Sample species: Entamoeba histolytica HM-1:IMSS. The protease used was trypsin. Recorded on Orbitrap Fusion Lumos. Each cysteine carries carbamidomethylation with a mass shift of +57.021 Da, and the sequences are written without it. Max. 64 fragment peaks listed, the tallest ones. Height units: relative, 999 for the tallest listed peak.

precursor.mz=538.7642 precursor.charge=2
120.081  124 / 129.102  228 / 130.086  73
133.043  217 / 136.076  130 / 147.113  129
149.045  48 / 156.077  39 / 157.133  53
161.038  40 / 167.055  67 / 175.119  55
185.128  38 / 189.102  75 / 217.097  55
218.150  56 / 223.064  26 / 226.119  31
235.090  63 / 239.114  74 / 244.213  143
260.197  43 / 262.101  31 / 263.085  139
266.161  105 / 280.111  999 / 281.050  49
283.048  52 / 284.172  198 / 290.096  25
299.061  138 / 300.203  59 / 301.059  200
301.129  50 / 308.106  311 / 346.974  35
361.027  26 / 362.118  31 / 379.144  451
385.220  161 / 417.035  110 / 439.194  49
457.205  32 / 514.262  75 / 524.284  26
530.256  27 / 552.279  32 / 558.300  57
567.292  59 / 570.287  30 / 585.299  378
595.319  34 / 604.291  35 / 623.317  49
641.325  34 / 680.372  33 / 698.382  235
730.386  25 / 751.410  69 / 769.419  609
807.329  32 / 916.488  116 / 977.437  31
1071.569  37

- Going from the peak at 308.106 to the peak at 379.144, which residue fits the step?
  Spacing 71.038 -> alanine (A), residue mass 71.037.

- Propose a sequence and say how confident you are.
  CFAIAETHK [0.99]

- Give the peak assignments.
  280.11: a2
769.42: y7
379.14: b3
585.30: y5
308.11: b2
698.38: y6
129.10: y1-H2O
133.04: a1
284.17: y2
385.22: y3
147.11: y1
120.08: immonium F
916.49: y8
266.16: y2-H2O
514.26: y4
239.11: internal TH
130.09: y1-NH3
751.41: y7-H2O
567.29: y5-H2O
157.13: internal AI-CO
439.19: internal AETH
185.13: internal AI
680.37: y6-H2O
290.10: b2-H2O

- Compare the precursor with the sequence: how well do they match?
  The computed m/z is 538.7633; the error is therefore +1.7 ppm.

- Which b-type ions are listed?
  b2 and b3.

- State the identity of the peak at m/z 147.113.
  m/z 147.113 represents y1, namely the last residue (K), charge 1+.

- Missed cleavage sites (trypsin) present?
  Zero missed sites.